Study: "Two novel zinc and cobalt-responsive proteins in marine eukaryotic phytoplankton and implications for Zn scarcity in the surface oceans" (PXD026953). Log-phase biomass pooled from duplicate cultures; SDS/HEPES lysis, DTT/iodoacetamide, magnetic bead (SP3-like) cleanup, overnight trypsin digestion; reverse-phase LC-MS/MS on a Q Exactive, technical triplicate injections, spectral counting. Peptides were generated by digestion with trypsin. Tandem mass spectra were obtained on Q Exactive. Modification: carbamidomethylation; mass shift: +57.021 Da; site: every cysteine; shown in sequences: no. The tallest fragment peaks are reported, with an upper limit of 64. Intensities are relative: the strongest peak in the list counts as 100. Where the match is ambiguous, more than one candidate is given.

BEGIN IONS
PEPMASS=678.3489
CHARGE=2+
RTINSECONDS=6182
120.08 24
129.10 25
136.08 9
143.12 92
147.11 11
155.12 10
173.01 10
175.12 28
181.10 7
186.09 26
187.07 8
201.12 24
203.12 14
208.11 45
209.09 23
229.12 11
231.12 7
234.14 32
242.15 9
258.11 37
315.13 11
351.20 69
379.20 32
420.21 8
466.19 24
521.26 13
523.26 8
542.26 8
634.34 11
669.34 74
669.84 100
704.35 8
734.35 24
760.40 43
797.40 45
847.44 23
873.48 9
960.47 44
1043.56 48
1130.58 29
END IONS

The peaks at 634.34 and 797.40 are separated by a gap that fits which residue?
The residue mass of tyrosine (Y) is 163.06, which matches the gap of 163.06.

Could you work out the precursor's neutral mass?
With 1.00728 as the proton mass, (m/z − 1.00728) × 2 = 1354.683 Da.

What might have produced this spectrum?
- QPGIYYITGESK (prob. 0.99)

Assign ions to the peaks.
m/z 129.10: y1-H2O
m/z 136.08: Imm-Y
m/z 147.11: y1
m/z 187.07: internal GE
m/z 208.11: b2-H2O
m/z 209.09: b2-NH3
m/z 234.14: y2
m/z 379.20: b4-NH3
m/z 420.21: y4
m/z 521.26: y5
m/z 542.26: b5-NH3
m/z 634.34: y6
m/z 669.34: parent-H2O++
m/z 669.84: parent-NH3++
m/z 704.35: b6-H2O
m/z 797.40: y7
m/z 960.47: y8
m/z 1130.58: y10

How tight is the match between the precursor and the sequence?
m/z calculated: 678.3457. Resulting error: +4.7 ppm.

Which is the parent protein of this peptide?
HSP90 family member (HSP90_1, B8C637, Thalassiosira pseudonana), residues 464 to 475; number of other genes with the same peptide: 1.

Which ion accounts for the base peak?
m/z 669.84 corresponds to parent-NH3++, i.e. the whole peptide after loss of ammonia.

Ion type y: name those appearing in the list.
y1, y2, y4, y5, y6, y7, y8 and y10.